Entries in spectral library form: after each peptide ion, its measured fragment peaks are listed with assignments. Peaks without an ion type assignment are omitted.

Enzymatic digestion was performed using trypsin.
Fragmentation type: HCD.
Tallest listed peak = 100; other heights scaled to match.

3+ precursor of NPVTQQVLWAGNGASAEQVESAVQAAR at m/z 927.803
159.092 10 imm. W
175.119 16 y1
246.156 9 y2
311.171 14 b3
317.193 17 y3
412.219 7 b4
445.252 28 y4
544.320 24 y5
615.357 19 y6
653.361 7 internal PVTQQV
668.337 14 b6
702.389 48 y7
750.380 7 b7-NH3
767.404 33 b7
831.432 100 y8
863.465 9 b8-NH3
880.489 43 b8
930.500 55 y9
1040.548 7 y10-H2O
1041.536 8 y10-NH3
1049.540 10 b9-NH3
1058.558 44 y10
1066.567 23 b9
1137.605 18 b10
1187.601 41 y11
1258.637 22 y12
1345.669 45 y13
1416.705 7 y14
1473.728 7 y15
1644.791 7 y17
Confidence: secure

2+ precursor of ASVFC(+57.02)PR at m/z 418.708
120.080 27 imm. F
131.081 15 a2
159.076 12 b2
175.118 26 y1
240.134 11 b3-H2O
255.145 13 y2-NH3
272.171 15 y2
432.202 23 y3
579.270 100 y4
678.338 30 y5
765.370 17 y6
Confidence: secure

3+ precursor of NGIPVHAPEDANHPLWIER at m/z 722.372
172.072 64 b2
175.119 18 y1
209.103 18 internal HA
285.156 58 b3
334.187 22 internal PVH
405.225 26 internal PVHA
407.234 11 y6 2+
603.325 14 y4
627.652 37 y16 3+
738.865 51 y12 2+
774.384 40 y13 2+
813.462 100 y6
842.914 44 y14 2+
940.974 72 y16 2+
1135.600 11 y9
1215.574 14 b12
1476.721 74 y12
1547.759 18 y13
Confidence: secure

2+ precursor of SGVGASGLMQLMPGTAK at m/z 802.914
301.150 7 b4
327.166 9 internal PGTA
344.193 9 a5
372.187 7 b5
455.261 10 y5-H2O
473.272 100 y5
498.230 6 b7-H2O
604.312 31 y6
611.314 7 b8-H2O
717.396 16 y7
828.429 7 y8-NH3
845.454 17 y8
976.495 35 y9
1089.578 8 y10
1146.600 26 y11
1233.632 34 y12
1304.667 7 y13
1361.690 17 y14
Confidence: secure